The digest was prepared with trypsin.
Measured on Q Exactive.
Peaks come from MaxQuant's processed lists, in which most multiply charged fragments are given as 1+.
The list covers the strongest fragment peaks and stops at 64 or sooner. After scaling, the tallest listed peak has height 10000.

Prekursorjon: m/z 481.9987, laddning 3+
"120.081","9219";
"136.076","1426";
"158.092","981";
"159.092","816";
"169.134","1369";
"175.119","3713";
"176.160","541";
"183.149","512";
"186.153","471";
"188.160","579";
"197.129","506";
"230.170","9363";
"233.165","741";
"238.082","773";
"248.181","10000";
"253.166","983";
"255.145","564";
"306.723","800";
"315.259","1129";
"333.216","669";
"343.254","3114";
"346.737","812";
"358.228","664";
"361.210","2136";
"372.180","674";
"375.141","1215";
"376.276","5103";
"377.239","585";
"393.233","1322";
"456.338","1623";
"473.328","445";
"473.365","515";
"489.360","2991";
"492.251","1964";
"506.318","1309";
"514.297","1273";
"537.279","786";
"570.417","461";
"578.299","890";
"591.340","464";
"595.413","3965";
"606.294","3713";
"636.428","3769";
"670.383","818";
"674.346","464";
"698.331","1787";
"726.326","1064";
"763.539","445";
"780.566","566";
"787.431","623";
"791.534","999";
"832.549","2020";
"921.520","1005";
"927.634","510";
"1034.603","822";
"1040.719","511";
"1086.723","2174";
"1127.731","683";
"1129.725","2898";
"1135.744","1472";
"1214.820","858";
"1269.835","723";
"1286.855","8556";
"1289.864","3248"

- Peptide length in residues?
  Residues: 8.

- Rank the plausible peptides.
  [TMT6plex]-IIRPVFLK[TMT6plex]
Estimated confidence: 0.98

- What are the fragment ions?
  376.28 → y1
489.36 → y2
636.43 → y3
832.55 → y5
343.25 → b1
456.34 → b2
306.72 → b3++
595.41 → b3-NH3
346.74 → b4-NH3++
791.53 → b5-NH3
315.26 → a1
120.08 → imm. F
230.17 → cleaved tag

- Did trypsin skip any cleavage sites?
  The peptide contains none.

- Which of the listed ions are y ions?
  y1, y2, y3 and y5.